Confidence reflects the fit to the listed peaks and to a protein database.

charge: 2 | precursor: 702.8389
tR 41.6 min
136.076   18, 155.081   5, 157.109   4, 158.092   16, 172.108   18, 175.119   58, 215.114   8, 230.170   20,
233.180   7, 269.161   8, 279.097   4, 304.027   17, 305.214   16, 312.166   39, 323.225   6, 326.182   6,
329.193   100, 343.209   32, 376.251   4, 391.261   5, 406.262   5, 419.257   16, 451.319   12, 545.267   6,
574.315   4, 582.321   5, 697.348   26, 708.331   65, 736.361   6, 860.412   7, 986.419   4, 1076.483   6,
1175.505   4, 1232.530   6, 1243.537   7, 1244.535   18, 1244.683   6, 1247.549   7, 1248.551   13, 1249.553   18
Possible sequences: {"[TMTpro]-NYDYSEPGR": "very strong"}
Theoretical neutral mass: 1403.6642 Da
Backbone bonds with an ion: 6 of 8
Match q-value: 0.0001
Protein: Ubiquitin carboxyl-terminal hydrolase 15 (Usp15, Q9R085)
Protein positions: 244-252
Taxon: Rattus norvegicus
Neutral mass: 1403.663 Da
Assignments: 175.119 y1; 329.193 y3; 545.267 y5; 708.331 y6; 986.419 y8; 419.257 b1; 582.321 b2; 697.348 b3; 860.412 b4; 1076.483 b6; 157.109 y1-18; 158.092 y1-17; 215.114 y2-17; 312.166 y3-17; 391.261 a1; 155.081 int PG; 279.097 int YD; 136.076 imm(Y); 305.214 whole tag

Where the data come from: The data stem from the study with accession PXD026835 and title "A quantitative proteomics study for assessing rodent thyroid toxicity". Derived from Rattus norvegicus. The digestion used trypsin. Spectra were acquired by HCD fragmentation; the instrument was Q Exactive HF.